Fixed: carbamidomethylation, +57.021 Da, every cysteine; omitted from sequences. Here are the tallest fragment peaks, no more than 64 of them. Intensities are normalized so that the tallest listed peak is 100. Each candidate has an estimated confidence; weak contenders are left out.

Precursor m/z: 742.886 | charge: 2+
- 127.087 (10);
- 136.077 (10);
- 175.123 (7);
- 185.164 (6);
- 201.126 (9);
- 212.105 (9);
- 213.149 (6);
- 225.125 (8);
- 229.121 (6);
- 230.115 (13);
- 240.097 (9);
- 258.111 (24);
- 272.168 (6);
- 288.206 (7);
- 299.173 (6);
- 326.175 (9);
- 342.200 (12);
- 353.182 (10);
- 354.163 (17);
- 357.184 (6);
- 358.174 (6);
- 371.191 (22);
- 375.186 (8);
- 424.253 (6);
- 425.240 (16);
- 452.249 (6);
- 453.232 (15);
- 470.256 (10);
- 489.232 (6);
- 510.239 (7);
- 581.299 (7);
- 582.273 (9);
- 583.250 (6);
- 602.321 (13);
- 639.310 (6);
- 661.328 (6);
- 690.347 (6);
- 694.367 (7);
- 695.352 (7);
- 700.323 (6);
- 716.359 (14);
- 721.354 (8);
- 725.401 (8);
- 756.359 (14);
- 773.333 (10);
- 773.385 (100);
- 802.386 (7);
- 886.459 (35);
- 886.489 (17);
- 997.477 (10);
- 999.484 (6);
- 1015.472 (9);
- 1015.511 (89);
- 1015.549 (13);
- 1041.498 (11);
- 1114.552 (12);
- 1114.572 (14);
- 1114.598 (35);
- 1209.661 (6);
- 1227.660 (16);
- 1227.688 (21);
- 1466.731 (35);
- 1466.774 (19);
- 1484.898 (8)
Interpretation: QELVELGNLNAER
Posterior probability: 0.50
Other contenders: QEIVELGNLNAER [0.50]
Leucine and isoleucine cannot be told apart here.
Precursor neutral mass: 1483.757 Da
Peaks accounted for (first sequence): 489.23 is y4+ | 602.32 is y5+ | 716.36 is y6+ | 773.39 is y7+ | 886.46 is y8+ | 1015.51 is y9+ | 1114.60 is y10+ | 1227.66 is y11+ | 258.11 is b2+ | 371.19 is b3+ | 470.26 is b4+ | 357.18 is y3-H2O+ | 358.17 is y3-NH3+ | 756.36 is y7-NH3+ | 1209.66 is y11-H2O+ | 240.10 is b2-H2O+ | 353.18 is b3-H2O+ | 354.16 is b3-NH3+ | 452.25 is b4-H2O+ | 453.23 is b4-NH3+ | 581.30 is b5-H2O+ | 582.27 is b5-NH3+ | 694.37 is b6-H2O+ | 695.35 is b6-NH3+ | 230.12 is a2+ | 342.20 is internal-ELV

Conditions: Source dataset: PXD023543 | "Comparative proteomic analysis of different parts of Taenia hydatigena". The sample analysed here came from Taenia hydatigena. Proteins were subjected to digestion with trypsin. Instrument of acquisition: TripleTOF 5600.